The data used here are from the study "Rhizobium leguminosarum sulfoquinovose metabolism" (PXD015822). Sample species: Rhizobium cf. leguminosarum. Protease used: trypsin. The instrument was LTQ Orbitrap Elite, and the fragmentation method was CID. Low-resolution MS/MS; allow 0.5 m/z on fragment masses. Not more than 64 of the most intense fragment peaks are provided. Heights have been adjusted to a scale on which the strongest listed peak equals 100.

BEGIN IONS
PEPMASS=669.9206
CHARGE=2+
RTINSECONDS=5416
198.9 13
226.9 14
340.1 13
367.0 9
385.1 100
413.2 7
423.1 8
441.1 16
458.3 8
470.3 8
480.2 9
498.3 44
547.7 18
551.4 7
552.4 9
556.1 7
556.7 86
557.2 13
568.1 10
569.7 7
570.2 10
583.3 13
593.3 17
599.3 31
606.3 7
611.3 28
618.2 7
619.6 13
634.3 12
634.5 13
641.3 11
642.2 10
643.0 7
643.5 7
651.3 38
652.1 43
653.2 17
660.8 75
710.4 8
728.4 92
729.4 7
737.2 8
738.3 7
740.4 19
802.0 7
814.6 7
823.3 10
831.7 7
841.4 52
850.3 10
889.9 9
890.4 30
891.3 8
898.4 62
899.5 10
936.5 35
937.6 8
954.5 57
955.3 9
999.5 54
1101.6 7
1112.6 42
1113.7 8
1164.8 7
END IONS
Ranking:
  LILTGIETLPLR [99%]
PTMs: none
Formula: C62H111N15O17
Theoretical neutral mass: 1337.8282 Da
Error: -1.2 ppm
Matched intensity: 68%
Bonds covered: 8 of 11
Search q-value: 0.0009
Neutral mass: 1337.827 Da
Cleavage: one end was not made by the enzyme
Order taken from the database: T8-L9, P10-L11
Peaks accounted for:
b3+ 340.1
y3+ 385.1
a4+ 413.2
b4-H2O+ 423.1
b4+ 441.1
a5+ 470.3
b5-H2O+ 480.2
y4+ or b5+ 498.3
y10++ 556.7
a6+ 583.3
b6-H2O+ 593.3
y5+ 599.3
b6+ 611.3
parent-H2O++ 660.8
y6-H2O+ 710.4
y6+ 728.4
y6+ 13C 729.4
b7+ 740.4
y7+ 841.4
y8+ 898.4
y8+ 13C 899.5
b9-H2O+ 936.5
b9-H2O+ 13C 937.6
b9+ 954.5
y9+ 999.5
y10+ 1112.6
y10+ 13C 1113.7
b11+ 1164.8